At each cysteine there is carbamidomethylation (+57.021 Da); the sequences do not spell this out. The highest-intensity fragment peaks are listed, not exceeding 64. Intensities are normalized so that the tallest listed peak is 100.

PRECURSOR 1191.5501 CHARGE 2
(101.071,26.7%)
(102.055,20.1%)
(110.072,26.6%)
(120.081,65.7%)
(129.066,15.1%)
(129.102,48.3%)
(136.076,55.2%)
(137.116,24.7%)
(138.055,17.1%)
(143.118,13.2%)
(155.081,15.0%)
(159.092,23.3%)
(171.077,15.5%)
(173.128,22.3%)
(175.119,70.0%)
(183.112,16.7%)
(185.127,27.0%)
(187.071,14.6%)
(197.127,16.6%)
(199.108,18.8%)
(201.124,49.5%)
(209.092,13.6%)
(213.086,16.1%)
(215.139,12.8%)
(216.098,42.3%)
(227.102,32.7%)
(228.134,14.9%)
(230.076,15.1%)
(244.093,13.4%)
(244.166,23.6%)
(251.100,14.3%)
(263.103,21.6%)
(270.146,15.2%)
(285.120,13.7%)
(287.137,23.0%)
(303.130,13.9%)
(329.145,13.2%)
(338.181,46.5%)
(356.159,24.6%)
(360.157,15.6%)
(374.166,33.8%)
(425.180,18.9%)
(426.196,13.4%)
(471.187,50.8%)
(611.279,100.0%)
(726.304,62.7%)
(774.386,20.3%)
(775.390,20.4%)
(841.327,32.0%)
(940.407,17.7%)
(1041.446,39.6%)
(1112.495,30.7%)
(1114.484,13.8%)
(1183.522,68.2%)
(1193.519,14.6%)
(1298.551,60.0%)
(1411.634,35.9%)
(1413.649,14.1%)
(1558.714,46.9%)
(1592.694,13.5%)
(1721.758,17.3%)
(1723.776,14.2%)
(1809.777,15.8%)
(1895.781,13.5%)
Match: ISSQASSYFIDAATVN[Deamidated]DSGEYR
How sure: 99%
Molecular formula: C102H152N26O40 | Calculated mass: 2381.0659 Da | Mass error: +8.3 ppm | Intensity explained: 59% | Bonds covered: 14 of 21 | Observed mass: 2381.086 Da | Order not shown by the fragments: I1-S2, S3-S7, S18-E20
Identified fragments: y1 (175.119) | y2 (338.181) | y5 (611.279) | y6 (726.304) | y7 (841.327) | y8 (940.407) | y9 (1041.446) | y10 (1112.495) | y11 (1183.522) | y12 (1298.551) | y13 (1411.634) | y14 (1558.714) | y15 (1721.758) | b2 (201.124) | b2-H2O (183.112) | b3-H2O (270.146) | a2 (173.128) | internal DA (187.071) | internal SQ (216.098) | internal SSQ-H2O (285.120) | internal SQA (287.137) | internal SSQ (303.130) | internal SSQA (374.166) | immonium Q (101.071) | immonium E (102.055) | immonium F (120.081) | immonium Y (136.076)

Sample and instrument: The sample was sourced from Homo sapiens. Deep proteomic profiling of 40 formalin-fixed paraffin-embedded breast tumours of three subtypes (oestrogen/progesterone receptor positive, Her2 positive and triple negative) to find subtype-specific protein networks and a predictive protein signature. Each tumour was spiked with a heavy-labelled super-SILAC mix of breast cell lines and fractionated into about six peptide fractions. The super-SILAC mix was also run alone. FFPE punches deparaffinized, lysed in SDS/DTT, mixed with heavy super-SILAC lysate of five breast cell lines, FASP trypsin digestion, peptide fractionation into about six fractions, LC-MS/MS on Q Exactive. The sample: material: breast tumour tissue (FFPE) spiked with super-SILAC mix. The technique used to fragment the peptides was HCD.